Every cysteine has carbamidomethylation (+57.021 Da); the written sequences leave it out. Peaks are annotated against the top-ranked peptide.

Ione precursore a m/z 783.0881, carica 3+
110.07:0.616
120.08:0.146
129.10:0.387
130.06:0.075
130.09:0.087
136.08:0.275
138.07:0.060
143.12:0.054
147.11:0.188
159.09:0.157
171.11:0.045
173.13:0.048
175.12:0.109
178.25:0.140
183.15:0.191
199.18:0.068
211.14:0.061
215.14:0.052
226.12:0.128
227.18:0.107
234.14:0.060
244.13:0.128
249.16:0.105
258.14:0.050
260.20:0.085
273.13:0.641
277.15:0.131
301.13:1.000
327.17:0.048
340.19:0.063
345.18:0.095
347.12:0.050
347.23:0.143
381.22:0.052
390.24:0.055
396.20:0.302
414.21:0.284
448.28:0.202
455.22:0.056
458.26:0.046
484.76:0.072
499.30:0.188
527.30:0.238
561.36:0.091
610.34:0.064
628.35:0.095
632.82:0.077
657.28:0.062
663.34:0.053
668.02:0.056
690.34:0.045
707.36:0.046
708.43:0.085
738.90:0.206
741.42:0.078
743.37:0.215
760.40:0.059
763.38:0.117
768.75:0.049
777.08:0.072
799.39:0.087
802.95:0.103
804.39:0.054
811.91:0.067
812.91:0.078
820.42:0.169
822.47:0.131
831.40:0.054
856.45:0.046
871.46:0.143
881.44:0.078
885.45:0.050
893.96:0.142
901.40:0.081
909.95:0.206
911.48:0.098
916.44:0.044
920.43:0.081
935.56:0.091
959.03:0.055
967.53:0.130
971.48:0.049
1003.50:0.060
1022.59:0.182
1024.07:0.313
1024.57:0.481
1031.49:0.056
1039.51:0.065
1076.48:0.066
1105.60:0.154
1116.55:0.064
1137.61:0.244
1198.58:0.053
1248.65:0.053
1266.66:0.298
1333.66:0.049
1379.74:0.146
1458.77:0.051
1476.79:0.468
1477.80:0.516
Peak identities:
- 147.11: y1
- 260.20: y2
- 347.23: y3
- 448.28: y4
- 561.36: y5
- 708.43: y6
- 822.47: y7
- 935.56: y8
- 1022.59: y9
- 1137.61: y10
- 1266.66: y11
- 1379.74: y12
- 1476.79: y13
- 738.90: y13++
- 802.95: y14++
- 967.53: y17++
- 1024.07: y18++
- 1105.60: y19++
- 301.13: b2
- 414.21: b3
- 527.30: b4
- 628.35: b5
- 743.37: b6
- 871.46: b7
- 484.76: b8++
- 663.34: b11++
- 820.42: b14++
- 893.96: b15++
- 129.10: y1-H2O
- 130.09: y1-NH3
- 1248.65: y11-H2O
- 396.20: b3-H2O
- 610.34: b5-H2O
- 811.91: b14-NH3++
- 273.13: a2
- 499.30: a4
- 777.08: prec-H2O+++
- 183.15: internal-PL-CO
- 199.18: internal-II-CO
- 211.14: internal-PL
- 215.14: internal-IT
- 227.18: internal-II
- 244.13: internal-DK
- 249.16: internal-YI-CO
- 277.15: internal-YI
- 327.17: internal-TDK-H2O
- 340.19: internal-PLE
- 345.18: internal-TDK
- 390.24: internal-YII
- 455.22: internal-PLED
- 458.26: internal-ITDK
- 110.07: immonium H
- 120.08: immonium F
- 136.08: immonium Y
- 1024.57: y18++ 13C
- 1477.80: y13 13C
First choice: HYIITDKPLEDSLNFLTSIK
Posterior probability: 99%
Modifications: none
Chemical formula: C108H171N25O33
Intensity explained: 77%
Bond coverage: 19 of 19
Stretches of unproven order: none

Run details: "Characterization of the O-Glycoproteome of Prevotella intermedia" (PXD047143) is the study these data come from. Species of origin: Prevotella intermedia ATCC 25611 = DSM 20706. Sample conditions: strain: ATCC 25611. Protein digestion was performed with trypsin. Instrument of acquisition: Orbitrap Fusion Lumos.